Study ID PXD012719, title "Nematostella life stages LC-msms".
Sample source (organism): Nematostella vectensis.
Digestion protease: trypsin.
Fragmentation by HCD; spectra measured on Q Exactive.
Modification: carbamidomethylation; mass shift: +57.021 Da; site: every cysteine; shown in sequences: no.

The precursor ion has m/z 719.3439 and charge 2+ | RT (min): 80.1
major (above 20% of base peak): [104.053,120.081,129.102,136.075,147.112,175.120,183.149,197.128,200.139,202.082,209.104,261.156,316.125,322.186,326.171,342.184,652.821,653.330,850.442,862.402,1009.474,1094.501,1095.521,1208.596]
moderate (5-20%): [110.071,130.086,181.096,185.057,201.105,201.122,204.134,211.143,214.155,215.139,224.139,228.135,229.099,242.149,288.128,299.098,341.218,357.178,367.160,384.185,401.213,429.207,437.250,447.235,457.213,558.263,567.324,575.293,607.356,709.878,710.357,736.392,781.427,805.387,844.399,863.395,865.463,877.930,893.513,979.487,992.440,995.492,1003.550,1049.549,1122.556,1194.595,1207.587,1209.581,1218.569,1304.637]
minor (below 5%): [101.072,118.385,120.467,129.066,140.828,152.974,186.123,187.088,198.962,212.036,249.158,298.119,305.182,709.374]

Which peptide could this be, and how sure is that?
#1 SNNLFGTEQWNK 0.99

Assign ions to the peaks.
101.072 immonium Q
120.081 immonium F
129.102 y1-H2O
130.086 y1-NH3
147.112 y1
185.057 b2-NH3
202.082 b2
261.156 y2
288.128 a3
299.098 b3-NH3
316.125 b3
401.213 a4
429.207 b4
447.235 y3
558.263 b5-H2O
575.293 y4
805.387 y6
844.399 y7-H2O
862.402 y7
863.395 b8
992.440 y8-NH3
1009.474 y8
1122.556 y9

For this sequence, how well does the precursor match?
Calculated m/z 719.3415 implies an error of +3.3 ppm.